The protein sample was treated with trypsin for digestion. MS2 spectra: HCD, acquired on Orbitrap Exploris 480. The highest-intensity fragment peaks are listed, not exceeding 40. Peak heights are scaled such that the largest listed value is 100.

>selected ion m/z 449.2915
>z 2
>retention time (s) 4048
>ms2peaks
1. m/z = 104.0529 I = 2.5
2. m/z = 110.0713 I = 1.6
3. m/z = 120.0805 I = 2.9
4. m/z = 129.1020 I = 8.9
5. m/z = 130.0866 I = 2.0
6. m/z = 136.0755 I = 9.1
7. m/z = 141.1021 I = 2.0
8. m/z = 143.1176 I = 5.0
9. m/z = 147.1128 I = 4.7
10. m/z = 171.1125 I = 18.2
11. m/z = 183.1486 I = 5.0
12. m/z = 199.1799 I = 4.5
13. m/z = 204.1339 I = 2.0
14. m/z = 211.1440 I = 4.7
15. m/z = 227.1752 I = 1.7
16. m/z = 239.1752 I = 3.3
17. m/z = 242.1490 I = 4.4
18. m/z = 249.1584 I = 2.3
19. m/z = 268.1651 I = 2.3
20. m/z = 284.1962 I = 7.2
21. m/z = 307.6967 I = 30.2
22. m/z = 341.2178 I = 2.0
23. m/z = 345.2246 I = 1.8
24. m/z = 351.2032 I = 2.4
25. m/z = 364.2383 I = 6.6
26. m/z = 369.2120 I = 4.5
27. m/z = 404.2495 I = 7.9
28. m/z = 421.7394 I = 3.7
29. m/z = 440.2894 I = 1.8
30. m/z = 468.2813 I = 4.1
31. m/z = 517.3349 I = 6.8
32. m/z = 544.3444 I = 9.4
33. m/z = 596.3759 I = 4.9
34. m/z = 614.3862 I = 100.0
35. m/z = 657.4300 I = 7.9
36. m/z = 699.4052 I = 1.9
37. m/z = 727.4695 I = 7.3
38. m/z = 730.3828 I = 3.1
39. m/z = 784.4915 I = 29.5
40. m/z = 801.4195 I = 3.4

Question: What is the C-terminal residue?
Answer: Lysine, i.e. K.

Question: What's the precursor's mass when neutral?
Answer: By the relation M = (m/z − 1.00728) × 2, M is 896.568 Da.

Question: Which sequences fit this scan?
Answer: LGLPLGTVK (confident)

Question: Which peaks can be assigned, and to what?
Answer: 147.1128 is y1, 404.2495 is y4, 517.3349 is y5, 614.3862 is y6, 307.6967 is y6^2+, 727.4695 is y7, 364.2383 is y7^2+, 784.4915 is y8, 171.1125 is b2, 284.1962 is b3, 129.1020 is y1-H2O, 130.0866 is y1-NH3, 596.3759 is y6-H2O, 143.1176 is a2, 440.2894 is p-H2O^2+, 183.1486 is int LP-CO, 211.1440 is int LP, 268.1651 is int GLP, 369.2120 is int PLGT, 468.2813 is int PLGTV

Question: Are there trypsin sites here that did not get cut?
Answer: Missed sites: 0.